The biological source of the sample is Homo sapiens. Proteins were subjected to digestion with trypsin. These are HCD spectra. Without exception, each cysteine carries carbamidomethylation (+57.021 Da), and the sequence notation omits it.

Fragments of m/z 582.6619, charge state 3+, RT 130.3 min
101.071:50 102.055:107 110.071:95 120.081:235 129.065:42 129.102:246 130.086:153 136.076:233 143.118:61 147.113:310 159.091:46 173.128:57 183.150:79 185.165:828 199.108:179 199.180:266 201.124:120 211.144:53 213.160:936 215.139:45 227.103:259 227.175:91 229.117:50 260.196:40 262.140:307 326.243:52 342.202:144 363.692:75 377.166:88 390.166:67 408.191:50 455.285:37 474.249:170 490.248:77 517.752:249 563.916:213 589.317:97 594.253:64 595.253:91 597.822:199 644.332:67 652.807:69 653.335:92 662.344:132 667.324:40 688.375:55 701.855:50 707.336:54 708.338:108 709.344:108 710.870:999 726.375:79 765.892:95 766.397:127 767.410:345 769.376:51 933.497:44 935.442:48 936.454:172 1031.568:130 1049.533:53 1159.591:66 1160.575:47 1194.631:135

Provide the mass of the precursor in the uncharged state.
Taking the proton mass 1.00728 off the m/z and then multiplying by 3 gives 1744.964 Da.

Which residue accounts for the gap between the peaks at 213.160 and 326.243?
gap=113.083; residue=leucine or isoleucine (L/I); residue mass=113.084

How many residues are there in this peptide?
16 residues.

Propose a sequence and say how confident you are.
VLLPEYGGTKVVLDDK, probability 99%

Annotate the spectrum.
102.055 (imm. E); 129.102 (y1-H2O); 130.086 (y1-NH3); 136.076 (imm. Y); 147.113 (y1); 183.150 (internal LP-CO); 185.165 (a2); 199.108 (internal PE-CO); 199.180 (internal LL-CO); 201.124 (internal LD-CO); 211.144 (internal LP); 213.160 (b2); 227.103 (internal PE); 227.175 (internal LL); 229.117 (internal LD); 262.140 (y2); 326.243 (b3); 377.166 (y3); 390.166 (internal PEY); 474.249 (y13+++); 490.248 (y4); 589.317 (y5); 597.822 (y11++); 653.335 (y12-H2O++); 662.344 (y12++); 701.855 (y13-H2O++); 710.870 (y13++); 767.410 (y14++); 1031.568 (y10); 1194.631 (y11)